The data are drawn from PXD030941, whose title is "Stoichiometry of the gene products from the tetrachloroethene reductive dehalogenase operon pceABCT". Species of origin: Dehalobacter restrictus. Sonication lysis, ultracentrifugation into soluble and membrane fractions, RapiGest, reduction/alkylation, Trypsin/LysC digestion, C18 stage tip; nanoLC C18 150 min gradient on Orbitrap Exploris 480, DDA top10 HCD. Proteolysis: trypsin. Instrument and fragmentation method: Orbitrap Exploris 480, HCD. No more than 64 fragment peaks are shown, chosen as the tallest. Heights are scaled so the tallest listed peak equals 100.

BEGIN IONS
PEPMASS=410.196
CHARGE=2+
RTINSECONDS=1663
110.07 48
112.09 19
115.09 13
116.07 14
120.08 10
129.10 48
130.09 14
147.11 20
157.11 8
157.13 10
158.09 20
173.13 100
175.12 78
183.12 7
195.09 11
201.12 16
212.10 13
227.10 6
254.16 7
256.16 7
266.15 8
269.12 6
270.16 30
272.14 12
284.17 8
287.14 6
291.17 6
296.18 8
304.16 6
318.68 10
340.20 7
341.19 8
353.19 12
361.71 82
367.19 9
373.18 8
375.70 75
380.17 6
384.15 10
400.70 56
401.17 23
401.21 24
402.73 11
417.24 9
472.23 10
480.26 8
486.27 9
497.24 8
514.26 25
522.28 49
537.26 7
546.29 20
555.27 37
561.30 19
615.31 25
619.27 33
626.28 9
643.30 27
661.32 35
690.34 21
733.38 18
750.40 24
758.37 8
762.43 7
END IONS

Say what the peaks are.
- immonium H, 110.07
- y(1)-H2O, 129.10
- y(1)-NH3, 130.09
- y(1), 147.11
- a(2), 173.13
- b(2), 201.12
- y(2), 284.17
- y(3), 341.19
- y(4), 472.23
- y(5)-CH4SO, 555.27
- y(5), 619.27

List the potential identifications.
TVM(ox)MGHK (0.90); alternatively TVMM(ox)GHK (0.05)